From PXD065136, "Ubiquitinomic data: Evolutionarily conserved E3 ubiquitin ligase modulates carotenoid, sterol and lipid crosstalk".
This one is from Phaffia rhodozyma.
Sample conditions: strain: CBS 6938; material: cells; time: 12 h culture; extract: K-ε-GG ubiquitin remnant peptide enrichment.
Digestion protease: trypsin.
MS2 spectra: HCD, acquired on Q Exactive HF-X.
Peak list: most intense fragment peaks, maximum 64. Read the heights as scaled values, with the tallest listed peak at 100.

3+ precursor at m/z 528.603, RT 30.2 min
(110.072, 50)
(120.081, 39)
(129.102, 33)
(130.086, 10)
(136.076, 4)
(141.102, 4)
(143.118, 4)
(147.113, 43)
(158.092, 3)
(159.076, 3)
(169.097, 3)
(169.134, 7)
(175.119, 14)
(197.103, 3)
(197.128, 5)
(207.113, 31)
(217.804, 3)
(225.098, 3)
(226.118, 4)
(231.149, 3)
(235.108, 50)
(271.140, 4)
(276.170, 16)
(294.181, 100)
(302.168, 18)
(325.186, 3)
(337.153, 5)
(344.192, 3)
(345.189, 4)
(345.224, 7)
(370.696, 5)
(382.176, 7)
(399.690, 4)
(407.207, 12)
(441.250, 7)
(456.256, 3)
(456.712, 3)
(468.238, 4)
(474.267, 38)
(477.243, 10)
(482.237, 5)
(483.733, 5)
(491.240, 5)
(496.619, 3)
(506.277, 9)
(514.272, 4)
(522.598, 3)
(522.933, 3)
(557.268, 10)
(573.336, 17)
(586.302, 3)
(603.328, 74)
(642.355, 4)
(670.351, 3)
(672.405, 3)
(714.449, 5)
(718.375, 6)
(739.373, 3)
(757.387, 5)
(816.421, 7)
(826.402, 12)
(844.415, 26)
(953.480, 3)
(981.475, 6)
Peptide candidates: {"TSRPDLSSHPVMTR": "near certain"}
Modified residues: none | Chemical formula: C65H110N22O22S | Explained intensity: 36% | Bonds covered: 9 of 13 | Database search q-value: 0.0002 | Protein: Disrupter of silencing SAS10 (A0A0F7SM45) | Organism: Phaffia rhodozyma | Measured neutral mass: 1582.787 Da
Marked peaks: y1+ at 175.119 | y3+ at 407.207 | y4+ at 506.277 | y5+ at 603.328 | y5++ at 302.168 | y6++ at 370.696 | y9++ at 514.272 | b3+ at 345.189 | b5+ at 557.268 | b6+ at 670.351 | b7+ at 757.387 | b8+ at 844.415 | b9+ at 981.475 | b9++ at 491.240 | y1-NH3+ at 158.092 | y5-NH3+ at 586.302 | b7-H2O+ at 739.373 | b8-H2O+ at 826.402 | b9-H2O++ at 482.237 | a6+ at 642.355 | a8+ at 816.421 | a9+ at 953.480 | precursor-H2O+++ at 522.598 | precursor-NH3+++ at 522.933 | imm H at 110.072